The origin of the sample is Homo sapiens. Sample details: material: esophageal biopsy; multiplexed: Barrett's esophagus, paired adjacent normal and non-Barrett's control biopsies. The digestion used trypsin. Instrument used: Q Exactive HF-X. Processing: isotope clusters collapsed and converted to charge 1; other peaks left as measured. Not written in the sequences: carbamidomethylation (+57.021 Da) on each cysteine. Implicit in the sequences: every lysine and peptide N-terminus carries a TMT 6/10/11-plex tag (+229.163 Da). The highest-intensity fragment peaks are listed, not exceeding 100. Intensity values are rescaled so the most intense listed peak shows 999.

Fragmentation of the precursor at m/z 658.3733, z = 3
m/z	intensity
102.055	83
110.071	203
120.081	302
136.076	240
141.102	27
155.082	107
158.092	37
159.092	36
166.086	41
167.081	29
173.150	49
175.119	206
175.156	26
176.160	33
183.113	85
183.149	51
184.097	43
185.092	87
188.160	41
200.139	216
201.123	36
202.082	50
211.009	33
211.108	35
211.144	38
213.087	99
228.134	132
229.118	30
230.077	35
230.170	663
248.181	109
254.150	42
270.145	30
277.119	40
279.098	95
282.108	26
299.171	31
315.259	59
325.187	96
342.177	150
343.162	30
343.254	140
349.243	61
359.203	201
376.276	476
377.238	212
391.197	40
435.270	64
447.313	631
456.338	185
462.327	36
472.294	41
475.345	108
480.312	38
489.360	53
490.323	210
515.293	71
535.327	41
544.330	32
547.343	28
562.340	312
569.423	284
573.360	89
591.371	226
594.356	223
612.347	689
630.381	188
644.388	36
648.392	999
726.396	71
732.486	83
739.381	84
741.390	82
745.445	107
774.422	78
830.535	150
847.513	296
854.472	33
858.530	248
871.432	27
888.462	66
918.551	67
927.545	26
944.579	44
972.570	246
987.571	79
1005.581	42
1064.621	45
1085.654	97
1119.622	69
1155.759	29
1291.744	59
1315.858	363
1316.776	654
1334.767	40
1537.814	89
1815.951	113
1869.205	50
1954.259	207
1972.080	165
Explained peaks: {"imm(F)": 120.081, "whole tag": 230.170, "PLN internal": 325.187, "NLN internal": 342.177, "LND internal": 343.162, "a1+": 349.243, "y1+": 376.276, "b1+": 377.238, "y2+": 447.313, "a2+": 462.327, "b2+": 490.323, "y3-H2O+": 544.330, "y3+": 562.340, "b3-H2O+": 573.360, "b3+": 591.371, "b4-H2O+": 630.381, "b4+": 648.392, "b5+": 745.445, "y5+": 774.422, "a6+": 830.535, "b6+": 858.530, "y6-NH3+": 871.432, "y6+": 888.462, "a7+": 944.579, "b7+": 972.570, "b8+": 1085.654}
Sequence: FLTGPLNLNDPDAK
Confidence in the match: 99%
Mods: only the fixed ones | Explained intensity: 43% | From protein: Vacuolar fusion protein CCZ1 homolog (CCZ1, P86791) | Location: 282-295 | Order taken from the database: D10-P11